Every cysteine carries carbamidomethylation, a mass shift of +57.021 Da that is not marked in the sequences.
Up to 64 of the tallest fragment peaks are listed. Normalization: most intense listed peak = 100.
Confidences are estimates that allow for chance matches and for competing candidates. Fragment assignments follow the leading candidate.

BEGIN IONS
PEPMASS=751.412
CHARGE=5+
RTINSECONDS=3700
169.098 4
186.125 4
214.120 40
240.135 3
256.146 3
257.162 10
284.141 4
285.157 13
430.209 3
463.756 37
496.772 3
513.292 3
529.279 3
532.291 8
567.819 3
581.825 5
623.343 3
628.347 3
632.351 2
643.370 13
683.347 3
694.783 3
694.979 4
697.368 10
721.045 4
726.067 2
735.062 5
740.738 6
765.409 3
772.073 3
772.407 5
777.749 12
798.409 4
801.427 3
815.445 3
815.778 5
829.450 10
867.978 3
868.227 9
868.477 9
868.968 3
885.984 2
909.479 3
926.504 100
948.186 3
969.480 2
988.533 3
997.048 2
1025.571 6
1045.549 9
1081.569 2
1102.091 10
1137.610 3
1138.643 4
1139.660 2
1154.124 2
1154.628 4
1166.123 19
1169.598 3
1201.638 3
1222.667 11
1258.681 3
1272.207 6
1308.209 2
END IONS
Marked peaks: {"643.370": "y5", "829.450": "y6", "926.504": "y7", "463.756": "y7(2+)", "1025.571": "y8", "513.292": "y8(2+)", "1154.124": "y19(2+)", "214.120": "b3", "285.157": "b4", "581.825": "b12(2+)", "909.479": "y7-NH3", "1045.549": "y17-NH3(2+)", "1258.681": "b13-H2O", "815.445": "b17-NH3(2+)", "186.125": "a3", "257.162": "a4", "169.098": "internal AP", "256.146": "internal PW-CO", "284.141": "internal PW", "430.209": "internal PGFQ", "529.279": "internal PGFQV", "628.347": "internal PGFQVV", "683.347": "internal PWGWR", "1154.628": "y19(2+) isotope"}
Leading candidate: GGVAPGFQVVHLNAVTVDNRLDNLQLVPWGWRPK (good, 90%)
Modifications: none
Formula: C172H266N50O45
Calculated monoisotopic mass: 3752.0063 Da
Bonds covered: 8 of 33
Species: Homo sapiens
Precursor neutral mass: 3752.024 Da
Stretches of unproven order: G1-V3, P5-L12, N13-V15, T16-L26, G30-K34

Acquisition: Biological source: Homo sapiens. The digestion used trypsin. How were the ions fragmented? By HCD.